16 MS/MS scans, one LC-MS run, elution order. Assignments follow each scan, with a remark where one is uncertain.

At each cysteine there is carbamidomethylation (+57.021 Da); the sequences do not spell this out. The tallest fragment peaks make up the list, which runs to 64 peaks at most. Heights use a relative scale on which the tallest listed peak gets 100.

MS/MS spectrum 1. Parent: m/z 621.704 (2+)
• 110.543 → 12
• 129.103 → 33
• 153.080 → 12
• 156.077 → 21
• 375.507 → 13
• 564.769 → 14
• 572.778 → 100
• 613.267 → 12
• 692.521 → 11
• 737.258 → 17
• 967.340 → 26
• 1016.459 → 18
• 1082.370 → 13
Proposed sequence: CDTEDDCGDR (90%)
PTMs: only the fixed ones | Share of listed intensity explained: 18%
Peak annotations:
y6	737.258
y8	967.340
y9	1082.370

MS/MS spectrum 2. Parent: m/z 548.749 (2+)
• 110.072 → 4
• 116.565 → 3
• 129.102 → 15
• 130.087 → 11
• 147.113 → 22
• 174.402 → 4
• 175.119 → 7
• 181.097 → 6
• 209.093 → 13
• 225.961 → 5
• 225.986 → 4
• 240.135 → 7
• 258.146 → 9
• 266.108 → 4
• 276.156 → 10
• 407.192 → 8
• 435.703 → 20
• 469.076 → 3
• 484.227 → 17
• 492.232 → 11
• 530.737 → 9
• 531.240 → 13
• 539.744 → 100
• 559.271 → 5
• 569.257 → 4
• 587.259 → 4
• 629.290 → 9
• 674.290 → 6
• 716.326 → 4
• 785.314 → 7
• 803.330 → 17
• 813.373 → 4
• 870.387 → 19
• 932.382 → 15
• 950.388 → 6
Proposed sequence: EPGPSHSEEK (99%)
PTMs: none | Share of listed intensity explained: 80%
Peak annotations:
immonium H	110.072
y1-18	129.102
y1-17	130.087
y1	147.113
b2-18	209.093
y2-18	258.146
y2	276.156
y7^2	407.192
y8^2	435.703
y9^2	484.227
y4	492.232
prec-18^2	539.744
b6-18	587.259
y5	629.290
b7-18	674.290
y6	716.326
b8-18	803.330
y7	813.373
y8	870.387
b9-18	932.382
b9	950.388

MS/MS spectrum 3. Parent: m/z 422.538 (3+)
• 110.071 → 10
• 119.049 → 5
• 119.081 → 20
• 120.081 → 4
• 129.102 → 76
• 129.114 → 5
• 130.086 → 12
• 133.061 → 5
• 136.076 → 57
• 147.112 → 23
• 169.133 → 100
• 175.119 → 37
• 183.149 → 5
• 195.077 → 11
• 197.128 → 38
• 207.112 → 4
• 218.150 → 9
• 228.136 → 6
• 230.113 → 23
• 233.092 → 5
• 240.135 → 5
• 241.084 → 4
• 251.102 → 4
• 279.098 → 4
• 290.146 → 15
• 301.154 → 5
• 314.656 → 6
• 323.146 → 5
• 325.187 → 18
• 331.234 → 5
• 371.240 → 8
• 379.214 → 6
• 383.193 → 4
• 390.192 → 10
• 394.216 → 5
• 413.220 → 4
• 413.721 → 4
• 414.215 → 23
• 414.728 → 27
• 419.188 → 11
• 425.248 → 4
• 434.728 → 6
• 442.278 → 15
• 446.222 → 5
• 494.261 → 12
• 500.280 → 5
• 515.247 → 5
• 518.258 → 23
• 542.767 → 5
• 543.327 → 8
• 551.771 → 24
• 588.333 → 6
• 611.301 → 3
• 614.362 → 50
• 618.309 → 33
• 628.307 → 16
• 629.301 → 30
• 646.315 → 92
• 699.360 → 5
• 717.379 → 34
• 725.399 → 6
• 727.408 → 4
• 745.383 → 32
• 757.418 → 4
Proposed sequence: YDTEKEEPVR (80%)
Peak annotations:
immonium R	129.114
immonium Y	136.076
y1	175.119
a2	251.102
b2	279.098
y3	371.240
y6^2	379.214
y7-18^2	434.728
y8^2	494.261
y4	500.280
y9-18^2	542.767
y9^2	551.771
y6	757.418
Another precursor seems to contribute: KVGDDIAK (2+), giving y1 147.112, y2 218.150, y3 331.234, b5 515.247, y6 618.309, y7 717.379

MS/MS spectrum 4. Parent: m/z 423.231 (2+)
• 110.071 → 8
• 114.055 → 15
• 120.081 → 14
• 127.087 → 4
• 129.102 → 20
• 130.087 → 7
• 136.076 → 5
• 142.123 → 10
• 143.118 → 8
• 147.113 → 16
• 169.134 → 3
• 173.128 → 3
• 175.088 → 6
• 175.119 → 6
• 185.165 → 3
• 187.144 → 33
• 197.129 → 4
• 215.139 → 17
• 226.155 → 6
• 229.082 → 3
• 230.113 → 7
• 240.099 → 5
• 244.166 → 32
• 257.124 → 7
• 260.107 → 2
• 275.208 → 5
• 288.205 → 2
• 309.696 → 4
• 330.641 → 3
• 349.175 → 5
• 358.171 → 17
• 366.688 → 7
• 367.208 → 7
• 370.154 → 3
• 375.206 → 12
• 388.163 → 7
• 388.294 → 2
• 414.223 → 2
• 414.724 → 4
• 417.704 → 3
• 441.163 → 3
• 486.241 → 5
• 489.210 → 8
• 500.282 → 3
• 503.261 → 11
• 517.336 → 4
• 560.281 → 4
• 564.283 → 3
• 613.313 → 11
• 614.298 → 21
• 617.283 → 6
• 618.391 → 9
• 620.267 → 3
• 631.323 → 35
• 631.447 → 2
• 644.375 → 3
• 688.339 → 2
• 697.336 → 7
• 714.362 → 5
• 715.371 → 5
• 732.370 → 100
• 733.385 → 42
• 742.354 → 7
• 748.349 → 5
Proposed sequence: ITQQMPK (95%)
PTMs: none | Share of listed intensity explained: 60%
Peak annotations:
y1-18	129.102
y1-17	130.087
y1	147.113
a2	187.144
b2-18	197.129
b2	215.139
y2-18	226.155
int(TQ)	230.113
y2	244.166
int(QQ)	257.124
int(QM)	260.107
int(TQQ)	358.171
y6^2	366.688
y3	375.206
int(QQM)	388.163
prec-18^2	414.223
y4-17	486.241
int(TQQM)	489.210
y4	503.261
y5-17	614.298
y5	631.323
y6-18	714.362
y6	732.370

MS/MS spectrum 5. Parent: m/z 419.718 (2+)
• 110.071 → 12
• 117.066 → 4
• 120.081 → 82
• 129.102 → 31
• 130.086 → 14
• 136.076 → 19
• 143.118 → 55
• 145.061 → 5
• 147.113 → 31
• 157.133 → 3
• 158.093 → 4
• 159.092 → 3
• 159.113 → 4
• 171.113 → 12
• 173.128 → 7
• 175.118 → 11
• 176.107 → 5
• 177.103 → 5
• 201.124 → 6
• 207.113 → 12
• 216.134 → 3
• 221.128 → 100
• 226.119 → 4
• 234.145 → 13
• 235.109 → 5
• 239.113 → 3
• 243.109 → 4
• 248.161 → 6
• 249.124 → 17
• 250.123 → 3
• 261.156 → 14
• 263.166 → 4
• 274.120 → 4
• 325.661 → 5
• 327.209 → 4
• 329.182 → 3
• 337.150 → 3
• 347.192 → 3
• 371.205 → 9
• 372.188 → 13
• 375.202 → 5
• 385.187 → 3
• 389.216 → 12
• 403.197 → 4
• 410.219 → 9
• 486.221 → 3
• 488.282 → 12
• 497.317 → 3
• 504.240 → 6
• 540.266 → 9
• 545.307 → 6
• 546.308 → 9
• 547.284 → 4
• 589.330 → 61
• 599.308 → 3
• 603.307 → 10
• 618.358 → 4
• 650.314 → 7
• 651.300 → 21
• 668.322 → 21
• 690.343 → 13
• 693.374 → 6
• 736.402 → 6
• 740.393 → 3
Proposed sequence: no reliable match

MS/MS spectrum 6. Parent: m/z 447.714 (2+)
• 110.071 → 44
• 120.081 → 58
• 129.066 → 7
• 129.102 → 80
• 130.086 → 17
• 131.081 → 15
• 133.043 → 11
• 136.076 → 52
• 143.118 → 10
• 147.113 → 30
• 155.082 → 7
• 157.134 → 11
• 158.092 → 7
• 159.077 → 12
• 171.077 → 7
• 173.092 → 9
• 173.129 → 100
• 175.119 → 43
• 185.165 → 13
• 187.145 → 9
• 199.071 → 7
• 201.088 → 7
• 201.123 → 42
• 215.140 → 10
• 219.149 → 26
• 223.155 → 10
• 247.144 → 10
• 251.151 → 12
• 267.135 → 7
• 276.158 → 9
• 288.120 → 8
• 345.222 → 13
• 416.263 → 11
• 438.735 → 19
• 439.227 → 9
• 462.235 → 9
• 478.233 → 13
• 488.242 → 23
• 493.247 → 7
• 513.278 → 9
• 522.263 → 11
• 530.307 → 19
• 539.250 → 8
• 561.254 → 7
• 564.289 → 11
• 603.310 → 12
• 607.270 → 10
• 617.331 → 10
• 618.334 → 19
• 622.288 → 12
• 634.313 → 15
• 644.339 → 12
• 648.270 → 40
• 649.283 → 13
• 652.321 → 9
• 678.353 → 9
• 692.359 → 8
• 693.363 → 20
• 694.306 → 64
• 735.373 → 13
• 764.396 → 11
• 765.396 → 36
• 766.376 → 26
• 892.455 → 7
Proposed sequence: SLSEAMEK (90%)
PTMs: none | Share of listed intensity explained: 33%
Peak annotations:
y1-18	129.102
y1-17	130.086
y1	147.113
a2	173.129
b2	201.123
y2	276.158
int(SEA)	288.120
y4	478.233
b5	488.242
y5	607.270
y6	694.306
Another precursor seems to contribute: EAYNAGIR (2+), giving y1 175.119, b2 201.088, y3 345.222, y4 416.263, y5 530.307, y6 693.363

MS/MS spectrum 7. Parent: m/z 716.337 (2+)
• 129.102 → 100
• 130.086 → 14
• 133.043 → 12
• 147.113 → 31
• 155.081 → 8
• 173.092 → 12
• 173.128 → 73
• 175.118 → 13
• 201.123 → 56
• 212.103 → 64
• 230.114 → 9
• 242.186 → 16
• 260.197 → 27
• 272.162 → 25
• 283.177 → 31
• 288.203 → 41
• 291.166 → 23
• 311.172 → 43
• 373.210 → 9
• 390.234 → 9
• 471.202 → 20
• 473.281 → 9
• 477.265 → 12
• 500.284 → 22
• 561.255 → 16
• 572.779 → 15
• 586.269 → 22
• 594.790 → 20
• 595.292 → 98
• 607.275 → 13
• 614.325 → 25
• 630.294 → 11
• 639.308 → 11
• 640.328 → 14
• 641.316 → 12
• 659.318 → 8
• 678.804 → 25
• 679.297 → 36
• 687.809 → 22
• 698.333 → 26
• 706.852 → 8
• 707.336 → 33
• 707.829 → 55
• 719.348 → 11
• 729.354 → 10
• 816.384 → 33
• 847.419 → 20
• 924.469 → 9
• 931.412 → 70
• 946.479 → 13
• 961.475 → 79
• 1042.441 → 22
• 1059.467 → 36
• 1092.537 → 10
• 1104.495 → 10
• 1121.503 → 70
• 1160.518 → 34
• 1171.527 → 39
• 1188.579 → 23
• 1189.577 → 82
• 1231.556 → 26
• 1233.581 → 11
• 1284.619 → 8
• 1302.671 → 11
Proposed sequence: not identified

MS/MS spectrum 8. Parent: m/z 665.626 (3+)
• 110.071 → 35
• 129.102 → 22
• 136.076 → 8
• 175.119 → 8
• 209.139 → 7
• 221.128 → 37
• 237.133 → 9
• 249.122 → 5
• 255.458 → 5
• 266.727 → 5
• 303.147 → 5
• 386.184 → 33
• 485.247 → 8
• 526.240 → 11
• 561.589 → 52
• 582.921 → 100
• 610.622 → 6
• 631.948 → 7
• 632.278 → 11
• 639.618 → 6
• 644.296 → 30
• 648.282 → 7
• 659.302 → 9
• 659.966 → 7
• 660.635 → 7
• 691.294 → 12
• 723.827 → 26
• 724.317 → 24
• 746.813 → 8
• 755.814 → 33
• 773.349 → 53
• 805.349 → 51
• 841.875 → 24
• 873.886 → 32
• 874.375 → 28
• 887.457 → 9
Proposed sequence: TFHVESNEEREEWM(+15.99)R (90%)
PTMs: oxidation on M14 | Share of listed intensity explained: 67%
Peak annotations:
immonium H	110.071
y1	175.119
a2	221.128
b2	249.122
b3	386.184
b4	485.247
y7^2	526.240
y13^3	582.921
y14^3	631.948
y14^3 13C	632.278
prec-64^3	644.296
y10^2	691.294
y11-18^2	746.813
y11^2	755.814
y12-64^2	773.349
y12^2	805.349
y13-64^2	841.875
y13^2	873.886

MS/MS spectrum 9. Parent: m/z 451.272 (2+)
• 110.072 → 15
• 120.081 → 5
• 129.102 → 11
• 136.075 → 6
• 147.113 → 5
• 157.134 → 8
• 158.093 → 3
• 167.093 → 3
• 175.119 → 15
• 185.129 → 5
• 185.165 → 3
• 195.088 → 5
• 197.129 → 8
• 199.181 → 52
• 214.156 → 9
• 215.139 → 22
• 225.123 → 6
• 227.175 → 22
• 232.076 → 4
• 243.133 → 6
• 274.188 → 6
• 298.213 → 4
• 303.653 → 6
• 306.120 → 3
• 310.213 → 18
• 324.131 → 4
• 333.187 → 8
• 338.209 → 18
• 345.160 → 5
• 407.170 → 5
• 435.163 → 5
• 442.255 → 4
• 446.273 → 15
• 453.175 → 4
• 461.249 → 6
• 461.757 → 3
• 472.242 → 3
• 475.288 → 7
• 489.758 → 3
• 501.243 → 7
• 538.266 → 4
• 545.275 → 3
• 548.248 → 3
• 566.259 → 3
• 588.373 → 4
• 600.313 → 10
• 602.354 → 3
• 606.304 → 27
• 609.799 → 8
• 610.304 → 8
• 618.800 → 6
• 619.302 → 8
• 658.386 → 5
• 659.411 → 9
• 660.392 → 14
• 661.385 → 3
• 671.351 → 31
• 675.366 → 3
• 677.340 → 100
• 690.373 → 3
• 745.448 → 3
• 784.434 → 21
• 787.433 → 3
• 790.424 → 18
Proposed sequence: ELALVQTK (60%)
Peak annotations:
y1-18	129.102
y1	147.113
a2	215.139
b2-18	225.123
b2	243.133
y4	475.288
y5	588.373
y6	659.411
Another precursor seems to contribute: IEEGHLAVYYR (3+), giving y1 175.119, y3 501.243, b5 566.259, y4 600.313, y5 671.351, y6 784.434

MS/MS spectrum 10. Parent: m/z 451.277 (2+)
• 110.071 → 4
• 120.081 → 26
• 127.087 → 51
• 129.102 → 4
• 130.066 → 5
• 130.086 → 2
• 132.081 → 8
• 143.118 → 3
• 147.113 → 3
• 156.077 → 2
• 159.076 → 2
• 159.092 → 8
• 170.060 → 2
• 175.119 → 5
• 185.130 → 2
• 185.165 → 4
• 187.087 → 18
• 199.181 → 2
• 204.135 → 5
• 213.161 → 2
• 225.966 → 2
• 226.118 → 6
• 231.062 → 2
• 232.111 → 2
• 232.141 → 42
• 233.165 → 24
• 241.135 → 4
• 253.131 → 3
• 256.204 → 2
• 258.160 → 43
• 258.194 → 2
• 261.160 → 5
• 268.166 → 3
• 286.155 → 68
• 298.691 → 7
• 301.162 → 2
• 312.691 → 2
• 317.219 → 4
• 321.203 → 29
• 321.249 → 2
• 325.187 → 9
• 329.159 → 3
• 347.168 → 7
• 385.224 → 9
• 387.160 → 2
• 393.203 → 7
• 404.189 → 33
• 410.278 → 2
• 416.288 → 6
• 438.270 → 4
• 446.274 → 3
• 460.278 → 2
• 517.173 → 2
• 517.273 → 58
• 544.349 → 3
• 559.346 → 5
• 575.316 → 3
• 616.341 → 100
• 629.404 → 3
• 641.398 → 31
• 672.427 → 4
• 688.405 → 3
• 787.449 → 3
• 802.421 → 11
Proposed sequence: none found

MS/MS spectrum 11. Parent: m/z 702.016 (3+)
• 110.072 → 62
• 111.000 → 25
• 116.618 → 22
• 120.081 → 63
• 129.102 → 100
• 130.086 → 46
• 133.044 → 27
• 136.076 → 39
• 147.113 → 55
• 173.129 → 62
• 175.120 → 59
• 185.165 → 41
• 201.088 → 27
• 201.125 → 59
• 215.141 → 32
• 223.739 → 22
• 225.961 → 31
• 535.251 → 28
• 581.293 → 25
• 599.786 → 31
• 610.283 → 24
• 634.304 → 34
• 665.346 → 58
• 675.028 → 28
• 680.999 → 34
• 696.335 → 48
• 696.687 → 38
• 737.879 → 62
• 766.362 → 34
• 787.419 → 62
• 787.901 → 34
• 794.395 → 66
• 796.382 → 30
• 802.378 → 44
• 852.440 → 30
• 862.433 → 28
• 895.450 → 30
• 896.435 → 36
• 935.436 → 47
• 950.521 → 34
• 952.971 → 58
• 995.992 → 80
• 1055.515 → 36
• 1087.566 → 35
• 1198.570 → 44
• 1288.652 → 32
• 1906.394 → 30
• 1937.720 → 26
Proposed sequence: ISNSEVSVSNHAILAQFCK (90%)
PTMs: only the fixed ones | Share of listed intensity explained: 40%
Peak annotations:
immonium H	110.072
immonium F	120.081
y1-18	129.102
y1-17	130.086
immonium C(cam)	133.044
y1	147.113
a2	173.129
b2	201.125
y13^2	737.879
y14^2	787.419
y16^2	895.450
y8	950.521
y18^2	995.992
y9	1087.566
y11	1288.652

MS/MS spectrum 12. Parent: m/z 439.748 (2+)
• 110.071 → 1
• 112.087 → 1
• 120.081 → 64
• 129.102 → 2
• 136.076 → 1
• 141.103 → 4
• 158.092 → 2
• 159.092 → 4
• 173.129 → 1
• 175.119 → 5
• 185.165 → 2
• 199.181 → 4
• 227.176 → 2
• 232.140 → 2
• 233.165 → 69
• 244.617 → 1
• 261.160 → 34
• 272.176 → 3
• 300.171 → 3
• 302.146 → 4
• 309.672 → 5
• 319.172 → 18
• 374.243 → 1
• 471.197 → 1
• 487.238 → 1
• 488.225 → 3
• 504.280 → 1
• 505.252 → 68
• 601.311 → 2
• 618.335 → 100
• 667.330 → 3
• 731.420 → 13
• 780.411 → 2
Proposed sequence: FLIWSGR (98%)
PTMs: none | Share of listed intensity explained: 96%
Peak annotations:
immonium R-17	112.087
immonium F	120.081
y1-17	158.092
immonium W	159.092
y1	175.119
int(LI-28)	199.181
int(LI)	227.176
y2	232.140
a2	233.165
y4-17^2	244.617
b2	261.160
int(IW-28)	272.176
int(IW)	300.171
y3-17	302.146
y5^2	309.672
y3	319.172
b3	374.243
y4-18	487.238
y4-17	488.225
y4	505.252
y5-17	601.311
y5	618.335
y6	731.420

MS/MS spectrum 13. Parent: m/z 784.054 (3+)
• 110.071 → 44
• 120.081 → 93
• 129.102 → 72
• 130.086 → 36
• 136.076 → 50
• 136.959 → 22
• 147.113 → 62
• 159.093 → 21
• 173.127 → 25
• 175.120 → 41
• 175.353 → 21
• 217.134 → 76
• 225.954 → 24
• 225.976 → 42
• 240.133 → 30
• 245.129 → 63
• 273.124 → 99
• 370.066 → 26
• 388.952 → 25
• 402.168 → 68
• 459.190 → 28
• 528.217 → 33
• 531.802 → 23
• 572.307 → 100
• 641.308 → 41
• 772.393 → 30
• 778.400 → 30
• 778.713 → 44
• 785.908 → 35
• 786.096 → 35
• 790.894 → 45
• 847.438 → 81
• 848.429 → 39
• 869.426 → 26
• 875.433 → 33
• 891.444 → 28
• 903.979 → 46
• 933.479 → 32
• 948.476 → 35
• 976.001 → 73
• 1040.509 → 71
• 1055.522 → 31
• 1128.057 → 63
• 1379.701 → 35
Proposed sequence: not identified

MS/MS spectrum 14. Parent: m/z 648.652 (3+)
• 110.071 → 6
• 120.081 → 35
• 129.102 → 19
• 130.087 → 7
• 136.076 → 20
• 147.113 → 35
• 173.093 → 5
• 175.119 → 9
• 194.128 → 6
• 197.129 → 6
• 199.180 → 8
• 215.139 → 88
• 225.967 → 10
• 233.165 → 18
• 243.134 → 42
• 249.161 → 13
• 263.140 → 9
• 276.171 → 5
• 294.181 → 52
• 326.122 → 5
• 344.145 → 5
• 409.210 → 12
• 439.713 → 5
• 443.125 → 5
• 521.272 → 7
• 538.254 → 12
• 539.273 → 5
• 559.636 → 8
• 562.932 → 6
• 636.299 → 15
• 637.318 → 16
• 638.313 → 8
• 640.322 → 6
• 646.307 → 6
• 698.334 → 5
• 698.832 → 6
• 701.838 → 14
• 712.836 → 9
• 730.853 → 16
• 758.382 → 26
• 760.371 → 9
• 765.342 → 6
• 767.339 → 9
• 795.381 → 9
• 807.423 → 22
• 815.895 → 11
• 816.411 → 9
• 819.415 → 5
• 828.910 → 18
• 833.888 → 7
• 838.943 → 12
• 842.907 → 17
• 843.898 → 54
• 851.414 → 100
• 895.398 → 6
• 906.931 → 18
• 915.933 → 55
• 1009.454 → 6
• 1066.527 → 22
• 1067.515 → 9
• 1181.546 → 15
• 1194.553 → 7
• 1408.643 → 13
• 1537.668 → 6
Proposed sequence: no reliable match

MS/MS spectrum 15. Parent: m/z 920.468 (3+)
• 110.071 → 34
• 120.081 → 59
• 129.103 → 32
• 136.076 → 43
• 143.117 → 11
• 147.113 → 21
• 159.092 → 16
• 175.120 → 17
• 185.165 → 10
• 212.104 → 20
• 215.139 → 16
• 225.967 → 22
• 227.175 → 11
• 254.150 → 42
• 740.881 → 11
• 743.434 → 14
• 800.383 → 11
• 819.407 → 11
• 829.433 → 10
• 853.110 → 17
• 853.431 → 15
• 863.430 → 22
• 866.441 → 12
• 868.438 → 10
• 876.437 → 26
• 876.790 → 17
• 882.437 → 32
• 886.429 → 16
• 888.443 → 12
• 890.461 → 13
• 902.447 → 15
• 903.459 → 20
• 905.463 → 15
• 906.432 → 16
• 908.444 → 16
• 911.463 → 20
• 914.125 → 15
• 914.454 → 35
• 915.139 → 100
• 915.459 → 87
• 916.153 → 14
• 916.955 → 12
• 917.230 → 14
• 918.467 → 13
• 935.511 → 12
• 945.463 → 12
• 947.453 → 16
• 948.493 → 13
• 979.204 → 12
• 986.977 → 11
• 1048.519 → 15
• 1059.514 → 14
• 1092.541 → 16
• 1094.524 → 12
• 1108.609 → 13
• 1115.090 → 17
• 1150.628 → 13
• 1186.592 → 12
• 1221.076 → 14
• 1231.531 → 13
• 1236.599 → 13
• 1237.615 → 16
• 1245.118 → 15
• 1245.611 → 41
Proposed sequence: none found

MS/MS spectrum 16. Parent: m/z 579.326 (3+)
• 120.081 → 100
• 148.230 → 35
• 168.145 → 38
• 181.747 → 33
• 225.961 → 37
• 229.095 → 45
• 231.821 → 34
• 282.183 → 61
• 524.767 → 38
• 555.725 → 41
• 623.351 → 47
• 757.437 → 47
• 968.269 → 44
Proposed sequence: NNLPALLQDPTALLDK (60%)
Peak annotations:
b2	229.095
int(LPA)	282.183
b6	623.351
y7	757.437

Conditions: The sample material stems from Scophthalmus maximus. Turbot were injected intraperitoneally with PBS, live Edwardsiella piscicida EIB202, or inactivated EIB202 to test how immune stimulation changes the liver lipid droplet proteome. Liver lipid droplets were isolated 48 hours after injection and analysed by label-free quantitative proteomics. Sample conditions: material: liver lipid droplets; time: 48 hours post-injection; treatment: PBS injection (control). The peptides result from digestion with trypsin. Peptides were fragmented with HCD and the spectra were recorded on Q Exactive HF.